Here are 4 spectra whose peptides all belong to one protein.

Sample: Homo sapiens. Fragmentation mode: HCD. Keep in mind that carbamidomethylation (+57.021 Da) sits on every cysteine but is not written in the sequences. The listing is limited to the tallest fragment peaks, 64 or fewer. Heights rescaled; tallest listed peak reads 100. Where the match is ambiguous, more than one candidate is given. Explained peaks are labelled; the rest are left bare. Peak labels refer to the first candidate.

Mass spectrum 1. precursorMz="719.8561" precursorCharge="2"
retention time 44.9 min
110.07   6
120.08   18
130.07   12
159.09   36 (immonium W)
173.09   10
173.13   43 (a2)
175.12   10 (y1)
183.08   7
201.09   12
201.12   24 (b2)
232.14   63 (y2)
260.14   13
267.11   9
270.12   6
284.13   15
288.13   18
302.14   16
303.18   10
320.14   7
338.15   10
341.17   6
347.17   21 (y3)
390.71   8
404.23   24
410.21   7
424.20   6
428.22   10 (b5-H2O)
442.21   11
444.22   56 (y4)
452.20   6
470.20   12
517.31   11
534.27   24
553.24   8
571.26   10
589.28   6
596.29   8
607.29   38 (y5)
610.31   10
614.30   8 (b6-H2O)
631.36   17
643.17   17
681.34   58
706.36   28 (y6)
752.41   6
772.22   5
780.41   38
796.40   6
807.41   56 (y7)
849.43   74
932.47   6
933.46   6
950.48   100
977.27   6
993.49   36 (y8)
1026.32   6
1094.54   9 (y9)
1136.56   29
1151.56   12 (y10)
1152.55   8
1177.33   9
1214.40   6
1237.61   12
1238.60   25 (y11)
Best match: SLSGTWTVYPN[Deamidated]GR
Posterior probability: 99%
Not ruled out: nothing close

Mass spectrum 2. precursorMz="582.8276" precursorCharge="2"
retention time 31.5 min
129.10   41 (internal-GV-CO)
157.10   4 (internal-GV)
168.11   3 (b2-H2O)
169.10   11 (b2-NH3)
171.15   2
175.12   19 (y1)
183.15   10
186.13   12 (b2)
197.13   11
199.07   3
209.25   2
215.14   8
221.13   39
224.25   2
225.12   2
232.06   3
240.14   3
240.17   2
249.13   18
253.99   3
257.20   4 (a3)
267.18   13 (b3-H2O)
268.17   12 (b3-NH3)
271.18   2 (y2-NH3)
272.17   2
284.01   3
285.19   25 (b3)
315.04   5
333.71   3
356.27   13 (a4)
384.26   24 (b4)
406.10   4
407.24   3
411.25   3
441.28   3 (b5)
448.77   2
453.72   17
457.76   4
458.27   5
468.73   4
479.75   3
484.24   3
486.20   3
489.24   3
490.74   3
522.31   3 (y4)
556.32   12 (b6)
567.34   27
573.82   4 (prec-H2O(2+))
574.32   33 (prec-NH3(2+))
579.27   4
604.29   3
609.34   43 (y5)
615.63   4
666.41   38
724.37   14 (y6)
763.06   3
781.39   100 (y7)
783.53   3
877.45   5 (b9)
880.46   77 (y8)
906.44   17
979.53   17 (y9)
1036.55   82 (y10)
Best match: KGVVGDSAYLR
Posterior probability: 99%
Not ruled out: nothing close

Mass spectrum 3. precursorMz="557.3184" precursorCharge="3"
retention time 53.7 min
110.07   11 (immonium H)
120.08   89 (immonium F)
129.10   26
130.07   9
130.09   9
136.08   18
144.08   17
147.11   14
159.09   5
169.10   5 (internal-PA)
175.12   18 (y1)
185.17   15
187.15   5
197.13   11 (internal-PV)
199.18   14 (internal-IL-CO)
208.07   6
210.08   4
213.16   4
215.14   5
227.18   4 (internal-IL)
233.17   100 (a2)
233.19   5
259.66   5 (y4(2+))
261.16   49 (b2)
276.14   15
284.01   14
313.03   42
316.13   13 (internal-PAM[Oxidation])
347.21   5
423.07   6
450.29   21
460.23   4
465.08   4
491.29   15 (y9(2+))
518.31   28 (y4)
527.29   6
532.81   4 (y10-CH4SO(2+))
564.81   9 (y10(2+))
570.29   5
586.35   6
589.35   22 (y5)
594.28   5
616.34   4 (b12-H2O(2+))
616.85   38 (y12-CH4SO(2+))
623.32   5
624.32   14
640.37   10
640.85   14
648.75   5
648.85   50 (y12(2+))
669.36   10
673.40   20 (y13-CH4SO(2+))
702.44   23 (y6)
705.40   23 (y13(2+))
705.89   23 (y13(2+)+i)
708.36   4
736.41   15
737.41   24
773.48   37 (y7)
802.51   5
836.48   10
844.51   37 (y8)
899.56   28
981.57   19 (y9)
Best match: FILPAM[Oxidation]HAALAPVFR
Posterior probability: 99%
Not ruled out: nothing close

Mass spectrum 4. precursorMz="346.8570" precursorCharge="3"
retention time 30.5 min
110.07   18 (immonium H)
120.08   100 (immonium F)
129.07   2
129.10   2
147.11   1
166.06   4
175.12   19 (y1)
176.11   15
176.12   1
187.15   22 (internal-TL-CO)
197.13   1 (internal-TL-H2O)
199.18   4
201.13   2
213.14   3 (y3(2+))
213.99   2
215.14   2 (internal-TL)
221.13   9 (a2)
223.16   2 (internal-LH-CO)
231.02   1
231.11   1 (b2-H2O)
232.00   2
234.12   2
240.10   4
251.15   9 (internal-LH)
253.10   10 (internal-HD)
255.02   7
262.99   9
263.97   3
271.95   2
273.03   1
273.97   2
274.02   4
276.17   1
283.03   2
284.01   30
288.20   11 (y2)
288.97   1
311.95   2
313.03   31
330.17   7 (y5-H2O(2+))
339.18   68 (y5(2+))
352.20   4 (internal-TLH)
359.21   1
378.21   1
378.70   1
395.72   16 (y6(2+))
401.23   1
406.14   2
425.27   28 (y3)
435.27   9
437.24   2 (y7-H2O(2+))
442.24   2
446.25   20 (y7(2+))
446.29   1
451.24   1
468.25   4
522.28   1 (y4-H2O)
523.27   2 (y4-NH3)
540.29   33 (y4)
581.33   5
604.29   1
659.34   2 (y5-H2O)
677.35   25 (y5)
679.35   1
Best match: FTLHDHLR
Posterior probability: 99%
Not ruled out: nothing close

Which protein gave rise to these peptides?
Galactoside alpha-(1,2)-fucosyltransferase 1 (FUT1, P19526).

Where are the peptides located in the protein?
SLSGTWTVYPNGR (76-88), FILPAMHAALAPVFR (111-125), FTLHDHLR (185-192), KGVVGDSAYLR (233-243).

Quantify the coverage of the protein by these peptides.
They cover 13% of the protein, 47 of its 365 residues.